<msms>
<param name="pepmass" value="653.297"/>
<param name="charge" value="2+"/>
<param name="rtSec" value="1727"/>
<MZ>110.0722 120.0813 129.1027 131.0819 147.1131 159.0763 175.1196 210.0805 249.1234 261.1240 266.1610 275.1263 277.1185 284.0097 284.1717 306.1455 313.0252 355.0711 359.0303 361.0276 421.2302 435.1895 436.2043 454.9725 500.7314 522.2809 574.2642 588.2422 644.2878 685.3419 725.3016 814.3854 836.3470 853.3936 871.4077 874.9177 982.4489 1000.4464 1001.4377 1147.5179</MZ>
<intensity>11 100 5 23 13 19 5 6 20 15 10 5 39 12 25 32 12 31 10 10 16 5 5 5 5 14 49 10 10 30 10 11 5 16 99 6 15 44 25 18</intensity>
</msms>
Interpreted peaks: y1 +K 147.1131, y2 +H 284.1717, y3 +H 421.2302, y4 +T 522.2809, y5 +Y 685.3419, y6 +E 814.3854, y7 +G 871.4077, y7^2 436.2043, y8 +E 1000.4464, y8^2 500.7314, y9 +F 1147.5179, y9^2 574.2642, b2 +SA 159.0763, b3 +F 306.1455, b4 +E 435.1895, y1-18 129.1027, y2-18 266.1610, y7-18 853.3936, y8-18 982.4489, a2 131.0819, precursor-18^2 644.2878, FE-28 internal 249.1234, HH internal 275.1263, FE internal 277.1185, imm(H) 110.0722, imm(F) 120.0813
Call: SAFEGEYTHHK (prob. 99%)
Modifications: none | Theoretical neutral mass: 1304.5786 Da | Taxon: Homo sapiens | Order not fixed by the main ion series: S1-A2

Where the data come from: organism=Homo sapiens. Peptides were fragmented with HCD.